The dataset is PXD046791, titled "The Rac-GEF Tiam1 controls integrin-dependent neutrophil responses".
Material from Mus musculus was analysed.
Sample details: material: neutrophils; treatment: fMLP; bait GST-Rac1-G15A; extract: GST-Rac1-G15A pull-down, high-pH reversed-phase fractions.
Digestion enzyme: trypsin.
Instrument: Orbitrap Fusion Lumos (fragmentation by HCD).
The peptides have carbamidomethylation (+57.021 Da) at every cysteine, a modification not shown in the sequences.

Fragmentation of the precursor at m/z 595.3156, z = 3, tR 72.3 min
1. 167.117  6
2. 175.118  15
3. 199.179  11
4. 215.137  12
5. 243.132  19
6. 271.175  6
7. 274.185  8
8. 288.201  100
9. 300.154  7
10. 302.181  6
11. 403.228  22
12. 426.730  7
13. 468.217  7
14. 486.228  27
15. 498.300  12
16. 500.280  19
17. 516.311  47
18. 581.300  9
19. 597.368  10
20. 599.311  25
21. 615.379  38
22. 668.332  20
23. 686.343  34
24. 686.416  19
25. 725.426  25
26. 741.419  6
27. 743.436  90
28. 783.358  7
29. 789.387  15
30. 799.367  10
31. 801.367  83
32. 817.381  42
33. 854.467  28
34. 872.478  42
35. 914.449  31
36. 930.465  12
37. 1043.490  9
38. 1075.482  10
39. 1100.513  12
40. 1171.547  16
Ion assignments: no ion series assigned
Suggested sequence: unknown
Neutral mass: 1782.925 Da